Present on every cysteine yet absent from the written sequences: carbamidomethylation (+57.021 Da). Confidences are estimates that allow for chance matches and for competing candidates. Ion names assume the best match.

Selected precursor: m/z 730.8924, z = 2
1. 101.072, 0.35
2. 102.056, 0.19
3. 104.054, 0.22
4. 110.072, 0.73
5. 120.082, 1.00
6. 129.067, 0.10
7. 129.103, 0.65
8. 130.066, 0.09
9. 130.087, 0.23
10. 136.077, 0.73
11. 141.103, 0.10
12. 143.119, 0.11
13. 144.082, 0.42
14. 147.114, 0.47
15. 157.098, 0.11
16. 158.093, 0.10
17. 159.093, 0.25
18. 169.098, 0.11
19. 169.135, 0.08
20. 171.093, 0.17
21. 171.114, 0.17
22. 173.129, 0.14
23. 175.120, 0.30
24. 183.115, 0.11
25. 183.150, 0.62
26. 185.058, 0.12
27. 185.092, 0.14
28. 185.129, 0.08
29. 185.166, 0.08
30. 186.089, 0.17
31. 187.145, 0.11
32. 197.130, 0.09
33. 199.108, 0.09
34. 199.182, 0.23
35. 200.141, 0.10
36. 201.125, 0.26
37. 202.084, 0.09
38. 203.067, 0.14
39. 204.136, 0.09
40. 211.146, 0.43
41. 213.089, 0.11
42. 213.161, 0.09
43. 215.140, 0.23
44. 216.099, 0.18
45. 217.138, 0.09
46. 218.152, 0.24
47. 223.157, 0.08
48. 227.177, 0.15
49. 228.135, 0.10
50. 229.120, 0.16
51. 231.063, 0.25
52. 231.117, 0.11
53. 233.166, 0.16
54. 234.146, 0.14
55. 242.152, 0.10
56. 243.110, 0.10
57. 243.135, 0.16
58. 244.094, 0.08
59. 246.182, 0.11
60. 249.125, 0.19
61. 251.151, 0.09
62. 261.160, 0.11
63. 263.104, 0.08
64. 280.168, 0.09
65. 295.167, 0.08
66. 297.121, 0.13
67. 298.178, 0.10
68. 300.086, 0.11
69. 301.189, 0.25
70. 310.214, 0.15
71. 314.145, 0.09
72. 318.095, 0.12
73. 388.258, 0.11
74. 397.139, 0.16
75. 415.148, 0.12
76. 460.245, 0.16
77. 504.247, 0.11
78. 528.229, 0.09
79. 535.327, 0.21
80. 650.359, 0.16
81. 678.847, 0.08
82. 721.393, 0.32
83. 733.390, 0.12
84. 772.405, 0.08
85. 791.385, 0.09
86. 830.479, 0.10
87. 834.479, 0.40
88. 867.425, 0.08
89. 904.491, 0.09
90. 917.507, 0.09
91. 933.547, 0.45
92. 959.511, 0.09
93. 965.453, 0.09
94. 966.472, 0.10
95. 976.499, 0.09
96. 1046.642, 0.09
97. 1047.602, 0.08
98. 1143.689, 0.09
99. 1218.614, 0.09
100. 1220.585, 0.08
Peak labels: 147.114 = y1; 218.152 = y2; 388.258 = y4; 535.327 = y5; 650.359 = y6; 721.393 = y7; 834.479 = y8; 933.547 = y9; 1143.689 = y11; 231.063 = b2; 318.095 = b3; 415.148 = b4; 528.229 = b5; 129.103 = y1-H2O; 130.087 = y1-NH3; 200.141 = y2-H2O; 201.125 = y2-NH3; 300.086 = b3-H2O; 397.139 = b4-H2O; 203.067 = a2; 242.152 = internal-GIA; 280.168 = internal-SPI-H2O; 298.178 = internal-SPI; 310.214 = internal-PIV; 120.082 = F immonium
Proposed peptide: DDSPIVLADFGIAK 99%
PTMs: none
Formula: C66H105N15O22
Cleavages seen: 11 of 13
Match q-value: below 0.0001
Organism: Candida albicans
Order not fixed by the main ion series: G11-I12

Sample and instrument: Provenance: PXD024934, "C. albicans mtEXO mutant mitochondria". Species of origin: Candida albicans. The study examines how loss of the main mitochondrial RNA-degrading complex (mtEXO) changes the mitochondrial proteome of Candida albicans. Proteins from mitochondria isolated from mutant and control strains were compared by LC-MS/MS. Sample conditions: material: isolated mitochondria; extract: FASP trypsin digest. For digestion, trypsin was used. Spectra from LTQ Orbitrap Elite, fragmentation method HCD.